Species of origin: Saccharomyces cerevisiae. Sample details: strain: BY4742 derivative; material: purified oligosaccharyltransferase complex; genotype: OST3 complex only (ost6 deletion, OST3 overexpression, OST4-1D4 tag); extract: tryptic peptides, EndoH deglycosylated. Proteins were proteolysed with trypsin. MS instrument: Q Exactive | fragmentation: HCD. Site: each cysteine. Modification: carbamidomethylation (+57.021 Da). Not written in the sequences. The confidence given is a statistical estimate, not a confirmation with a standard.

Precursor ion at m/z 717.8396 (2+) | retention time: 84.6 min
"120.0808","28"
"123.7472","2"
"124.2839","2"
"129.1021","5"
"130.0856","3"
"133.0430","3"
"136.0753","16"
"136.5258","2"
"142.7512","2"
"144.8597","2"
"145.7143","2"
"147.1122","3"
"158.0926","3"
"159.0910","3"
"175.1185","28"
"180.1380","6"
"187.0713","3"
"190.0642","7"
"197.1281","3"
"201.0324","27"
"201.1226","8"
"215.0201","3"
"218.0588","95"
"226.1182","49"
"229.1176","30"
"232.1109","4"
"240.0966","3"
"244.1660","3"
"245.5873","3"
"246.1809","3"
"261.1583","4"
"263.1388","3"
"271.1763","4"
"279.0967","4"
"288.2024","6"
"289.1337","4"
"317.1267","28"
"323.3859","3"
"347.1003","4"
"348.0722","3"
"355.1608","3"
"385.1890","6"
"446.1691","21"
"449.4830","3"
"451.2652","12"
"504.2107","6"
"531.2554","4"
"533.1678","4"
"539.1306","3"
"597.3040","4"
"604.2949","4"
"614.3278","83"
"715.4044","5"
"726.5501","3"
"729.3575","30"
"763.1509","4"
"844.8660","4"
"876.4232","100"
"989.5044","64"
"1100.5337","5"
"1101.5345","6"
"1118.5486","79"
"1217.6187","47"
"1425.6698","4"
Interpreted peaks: y1 +R (175.12), y2 +L (288.20), y3 +Y (451.27), y4 +Y (614.33), y5 +D (729.36), y6 +F (876.42), y7 +I (989.50), y8 +E (1118.55), y9 +V (1217.62), b2 +GC (218.06), b3 +V (317.13), b4 +E (446.17), y1-NH3 (158.09), y2-NH3 (271.18), y4-NH3 (597.30), y8-H2O (1100.53), a2 (190.06), a3 (289.13), VE-CO internal (201.12), VE internal (229.12), IF internal (261.16), DY internal (279.10), immonium F (120.08), immonium C(cam) (133.04), immonium Y (136.08), y8-H2O 13C (1101.53)
Suggested sequence: GCVEIFDYYLR
ID confidence: 0.99
Molecular formula: C66H95N15O19S | Cleavages seen: 9 of 10 | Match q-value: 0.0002 | From protein: Squalene synthase ERG9 (ERG9, P29704) | Location: 340-350 | Protein's organism: Saccharomyces cerevisiae | Precursor neutral mass: 1433.665 Da | Residues whose order the peaks leave open: G1-C2